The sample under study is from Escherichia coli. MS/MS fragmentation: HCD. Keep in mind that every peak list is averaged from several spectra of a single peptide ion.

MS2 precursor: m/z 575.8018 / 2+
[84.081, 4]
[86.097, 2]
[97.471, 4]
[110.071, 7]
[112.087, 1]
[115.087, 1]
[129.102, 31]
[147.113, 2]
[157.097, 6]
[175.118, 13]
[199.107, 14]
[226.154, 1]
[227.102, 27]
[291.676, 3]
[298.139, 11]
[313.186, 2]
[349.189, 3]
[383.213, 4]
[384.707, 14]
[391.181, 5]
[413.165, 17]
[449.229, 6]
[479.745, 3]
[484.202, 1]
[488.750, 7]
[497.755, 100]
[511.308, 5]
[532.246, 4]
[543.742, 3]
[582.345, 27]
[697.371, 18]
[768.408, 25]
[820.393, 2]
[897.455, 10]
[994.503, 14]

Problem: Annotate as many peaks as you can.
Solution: {"175.118": "y1", "383.213": "y3", "511.308": "y4", "582.345": "y5", "291.676": "y5²⁺", "697.371": "y6", "349.189": "y6²⁺", "897.455": "y8", "449.229": "y8²⁺", "994.503": "y9", "497.755": "y9²⁺", "157.097": "b2", "129.102": "a2", "226.154": "a3", "199.107": "PE-CO internal", "227.102": "PE internal", "298.139": "PEA internal", "413.165": "PEAN(deam) internal", "484.202": "PEAN(deam)A internal", "84.081": "imm. K-NH3", "110.071": "imm. H", "112.087": "imm. R-NH3"}

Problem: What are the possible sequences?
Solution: GVPEAN(deam)AKAHR
Posterior probability: 0.99

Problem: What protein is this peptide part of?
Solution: D-3-phosphoglycerate dehydrogenase (serA, P0A9T0), residues 126 to 136.

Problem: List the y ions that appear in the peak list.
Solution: y1, y3, y4, y5, y6, y8 and y9.

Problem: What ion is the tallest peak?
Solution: m/z 497.755 is due to y9²⁺, that is, the last 9 residues (PEANAKAHR), charge 2+.